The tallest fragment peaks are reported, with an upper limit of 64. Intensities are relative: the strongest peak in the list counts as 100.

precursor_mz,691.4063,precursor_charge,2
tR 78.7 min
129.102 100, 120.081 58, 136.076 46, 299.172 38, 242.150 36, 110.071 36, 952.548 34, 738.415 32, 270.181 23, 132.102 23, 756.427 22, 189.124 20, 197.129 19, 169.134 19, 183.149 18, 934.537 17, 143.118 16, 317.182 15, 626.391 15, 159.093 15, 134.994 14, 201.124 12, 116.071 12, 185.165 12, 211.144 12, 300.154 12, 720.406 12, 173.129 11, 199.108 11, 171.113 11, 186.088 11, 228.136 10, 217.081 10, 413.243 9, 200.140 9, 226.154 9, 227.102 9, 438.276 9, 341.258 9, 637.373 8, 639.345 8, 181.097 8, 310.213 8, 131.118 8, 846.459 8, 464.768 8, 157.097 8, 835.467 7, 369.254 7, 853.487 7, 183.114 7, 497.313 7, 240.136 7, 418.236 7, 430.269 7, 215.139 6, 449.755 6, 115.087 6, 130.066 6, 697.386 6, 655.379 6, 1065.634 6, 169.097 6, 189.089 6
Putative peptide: VGLVQGTTPVLQGL, probability 99%
PTMs: none
Elemental formula: C62H108N16O19
Theoretical neutral mass: 1380.7977 Da
Error: +0.3 ppm
Share of listed intensity explained: 47%
From protein: D-3-phosphoglycerate dehydrogenase (PHGDH, O43175)
Residues: 435-448
Precursor neutral mass: 1380.798 Da
Order not shown by the fragments: V1-G2, G6-T7
Assigned peaks: 129.102 is a2+; 132.102 is y1+; 157.097 is b2+; 171.113 is y2-H2O+; 189.124 is y2+; 270.181 is b3+; 299.172 is y3-H2O+; 300.154 is y3-NH3+; 310.213 is PVL internal; 317.182 is y3+; 341.258 is a4+; 369.254 is b4+; 413.243 is y4-NH3+; 430.269 is y4+; 438.276 is PVLQ internal; 497.313 is b5+; 626.391 is y6+; 637.373 is b7-H2O+; 655.379 is b7+; 738.415 is b8-H2O+; 756.427 is b8+; 835.467 is b9-H2O+; 853.487 is b9+; 934.537 is b10-H2O+; 952.548 is b10+; 1065.634 is b11+

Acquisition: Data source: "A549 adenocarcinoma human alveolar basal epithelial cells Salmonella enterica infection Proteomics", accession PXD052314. The study covers Escherichia coli and Homo sapiens. A549 cells infected with Salmonella enterica; MAPP proteasome-peptide isolation, proteasome pull-down and whole-cell extract; trypsin digestion for shotgun; label-free LC-MS/MS on Orbitrap Exploris 480. The spectra come from peptides that were not subjected to protease digestion. Acquired on Orbitrap Exploris 480 with HCD.